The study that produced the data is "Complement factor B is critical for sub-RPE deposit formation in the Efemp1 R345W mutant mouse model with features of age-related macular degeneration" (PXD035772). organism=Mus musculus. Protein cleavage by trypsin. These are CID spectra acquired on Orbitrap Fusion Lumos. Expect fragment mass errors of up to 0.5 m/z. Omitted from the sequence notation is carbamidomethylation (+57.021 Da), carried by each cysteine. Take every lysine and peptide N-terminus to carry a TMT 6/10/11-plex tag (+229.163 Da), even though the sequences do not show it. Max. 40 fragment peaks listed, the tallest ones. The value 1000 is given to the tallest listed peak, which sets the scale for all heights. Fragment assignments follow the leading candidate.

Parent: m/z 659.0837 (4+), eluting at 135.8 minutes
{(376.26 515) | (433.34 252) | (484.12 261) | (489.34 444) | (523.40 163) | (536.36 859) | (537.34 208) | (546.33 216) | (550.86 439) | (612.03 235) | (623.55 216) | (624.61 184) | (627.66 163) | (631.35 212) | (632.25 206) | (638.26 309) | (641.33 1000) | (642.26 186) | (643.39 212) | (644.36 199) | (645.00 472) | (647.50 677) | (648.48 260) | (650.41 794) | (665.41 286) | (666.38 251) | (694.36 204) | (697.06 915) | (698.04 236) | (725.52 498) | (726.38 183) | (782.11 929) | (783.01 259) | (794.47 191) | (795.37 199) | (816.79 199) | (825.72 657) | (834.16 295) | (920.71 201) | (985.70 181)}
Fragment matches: 376.26 = y1 | 536.36 = y2 | 665.41 = y3 | 794.47 = y4 | 612.03 = b10 2+ | 647.50 = b11 2+ | 697.06 = b12 2+ | 725.52 = b13 2+ | 782.11 = b14 2+ | 825.72 = b15 2+ | 920.71 = b16 2+ | 537.34 = y2 isotope
Shortlist:
1. DAHLPP[Oxidation]GSMAAVGLSW[Trp->Kynurenin]EECK 70%
2. DAHLPPGSM[Oxidation]AAVGLSW[Trp->Kynurenin]EECK 15%
Too few site-determining ions to place the modification firmly.
Measured neutral mass: 2632.306 Da